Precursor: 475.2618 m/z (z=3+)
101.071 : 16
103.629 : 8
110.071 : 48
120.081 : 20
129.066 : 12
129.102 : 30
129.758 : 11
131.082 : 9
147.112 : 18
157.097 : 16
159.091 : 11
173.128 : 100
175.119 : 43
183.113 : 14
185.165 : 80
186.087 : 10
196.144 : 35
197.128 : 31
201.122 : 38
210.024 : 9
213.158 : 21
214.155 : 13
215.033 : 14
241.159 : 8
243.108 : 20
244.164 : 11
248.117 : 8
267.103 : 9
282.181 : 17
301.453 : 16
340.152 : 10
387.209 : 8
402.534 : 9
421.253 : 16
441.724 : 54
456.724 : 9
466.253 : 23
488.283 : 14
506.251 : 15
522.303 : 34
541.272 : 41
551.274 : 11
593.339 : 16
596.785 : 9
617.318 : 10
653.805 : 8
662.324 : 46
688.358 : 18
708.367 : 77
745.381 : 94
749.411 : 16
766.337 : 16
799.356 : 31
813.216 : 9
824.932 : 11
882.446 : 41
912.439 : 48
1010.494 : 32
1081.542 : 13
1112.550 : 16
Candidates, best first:
* IVVTVLEEHEQK (0.90)
PTMs: none
Molecular formula: C63H106N16O21
Monoisotopic mass: 1422.7718 Da
Cleavages seen: 7 of 11
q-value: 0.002
Precursor neutral mass: 1422.764 Da
Residues whose order the peaks leave open: I1-V2, H9-Q11
Annotation: 147.112 y1, 541.272 y4, 799.356 y6, 912.439 y7, 456.724 y7^2, 506.251 y8^2, 1112.550 y9, 213.158 b2, 129.102 y1-H2O, 185.165 a2, 101.071 imm. Q, 110.071 imm. H
Likely co-fragmented peptide: VGGQAGAHGAEALER (3+), giving 157.097 b2, 175.119 y1, 488.283 y4, 617.318 y5, 688.358 y6, 745.381 y7, 1010.494 y10

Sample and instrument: The sample originates from Sus scrofa domesticus. enzyme=trypsin. Acquisition: HCD on Q Exactive HF.